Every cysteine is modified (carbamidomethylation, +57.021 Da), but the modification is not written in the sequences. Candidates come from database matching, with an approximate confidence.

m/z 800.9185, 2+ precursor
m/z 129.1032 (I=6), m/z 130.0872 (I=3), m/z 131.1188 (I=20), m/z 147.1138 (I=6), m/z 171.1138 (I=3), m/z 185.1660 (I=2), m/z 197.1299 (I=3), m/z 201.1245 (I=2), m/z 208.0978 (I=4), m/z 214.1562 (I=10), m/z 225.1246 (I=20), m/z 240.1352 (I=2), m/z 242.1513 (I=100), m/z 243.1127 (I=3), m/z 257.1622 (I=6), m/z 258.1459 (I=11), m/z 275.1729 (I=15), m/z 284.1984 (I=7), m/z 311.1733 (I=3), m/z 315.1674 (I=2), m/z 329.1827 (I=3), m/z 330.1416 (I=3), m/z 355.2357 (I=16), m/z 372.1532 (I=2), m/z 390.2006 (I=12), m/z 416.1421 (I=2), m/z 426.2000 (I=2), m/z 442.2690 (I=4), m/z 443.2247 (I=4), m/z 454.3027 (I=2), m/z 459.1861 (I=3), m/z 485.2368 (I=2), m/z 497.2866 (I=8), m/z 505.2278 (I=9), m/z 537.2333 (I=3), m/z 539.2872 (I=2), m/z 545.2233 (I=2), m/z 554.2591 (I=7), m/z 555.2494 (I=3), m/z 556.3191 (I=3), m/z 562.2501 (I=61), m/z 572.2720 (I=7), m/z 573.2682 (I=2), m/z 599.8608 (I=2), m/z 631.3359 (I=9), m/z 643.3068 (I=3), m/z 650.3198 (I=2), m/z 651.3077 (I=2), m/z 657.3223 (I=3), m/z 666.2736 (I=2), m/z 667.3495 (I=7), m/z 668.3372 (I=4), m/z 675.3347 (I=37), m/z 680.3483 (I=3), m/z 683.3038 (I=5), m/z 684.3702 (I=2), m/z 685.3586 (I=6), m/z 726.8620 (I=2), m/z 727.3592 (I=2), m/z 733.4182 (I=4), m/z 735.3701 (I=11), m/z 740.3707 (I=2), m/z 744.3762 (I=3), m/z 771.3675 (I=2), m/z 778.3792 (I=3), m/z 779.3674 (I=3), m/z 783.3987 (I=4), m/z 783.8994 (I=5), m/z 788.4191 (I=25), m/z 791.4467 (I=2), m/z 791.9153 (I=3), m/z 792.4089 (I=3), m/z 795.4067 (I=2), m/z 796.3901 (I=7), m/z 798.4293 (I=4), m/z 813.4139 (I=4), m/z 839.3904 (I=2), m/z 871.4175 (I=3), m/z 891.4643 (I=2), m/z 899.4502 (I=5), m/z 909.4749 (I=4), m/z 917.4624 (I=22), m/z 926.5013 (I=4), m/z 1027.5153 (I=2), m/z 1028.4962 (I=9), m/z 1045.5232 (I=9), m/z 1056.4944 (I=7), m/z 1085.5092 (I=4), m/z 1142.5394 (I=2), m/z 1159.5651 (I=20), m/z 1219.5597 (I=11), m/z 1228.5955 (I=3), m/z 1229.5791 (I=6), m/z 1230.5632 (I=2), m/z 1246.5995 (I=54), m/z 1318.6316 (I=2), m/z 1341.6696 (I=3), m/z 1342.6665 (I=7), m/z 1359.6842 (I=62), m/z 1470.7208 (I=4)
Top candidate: IQLSNQELLGDDQK
Assignment confidence: 0.99
PTMs: none | Molecular formula: C67H113N19O26 | Mass error: +7.5 ppm | Explained intensity: 79% | From protein: Centrosome-associated protein 350 (CEP350, Q5VT06) | Observed mass: 1599.822 Da
Peak annotations:
129.1032 y1-H2O
130.0872 y1-NH3
147.1138 y1
171.1138 internal LG
201.1245 internal LS
214.1562 a2
225.1246 b2-NH3
242.1513 b2
257.1622 y2-H2O
258.1459 y2-NH3
275.1729 y2
284.1984 internal LLG
311.1733 internal QLS-H2O
315.1674 internal LSN
329.1827 internal QLS
330.1416 internal SNQ
355.2357 b3
372.1532 internal NQE
390.2006 y3
416.1421 internal GDDQ
442.2690 b4
443.2247 internal QLSN
459.1861 internal SNQE
485.2368 internal NQEL
505.2278 y4
539.2872 b5-NH3
545.2233 y5-NH3
562.2501 y5
657.3223 y6-H2O
667.3495 b6-NH3
675.3347 y6
680.3483 y12++
684.3702 b6
735.3701 y13-H2O++
744.3762 y13++
788.4191 y7
791.9153 prec-H2O++
792.4089 prec-NH3++
795.4067 b7-H2O
796.3901 b7-NH3
813.4139 b7
899.4502 y8-H2O
909.4749 b8-NH3
917.4624 y8
926.5013 b8
1027.5153 y9-H2O
1028.4962 y9-NH3
1045.5232 y9
1142.5394 y10-NH3
1159.5651 y10
1228.5955 y11-H2O
1229.5791 y11-NH3
1246.5995 y11
1341.6696 y12-H2O
1342.6665 y12-NH3
1359.6842 y12
1470.7208 y13-NH3

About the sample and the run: In terms of species, the sample is from Homo sapiens. Proteins were proteolysed with trypsin. Fragmentation technique: HCD.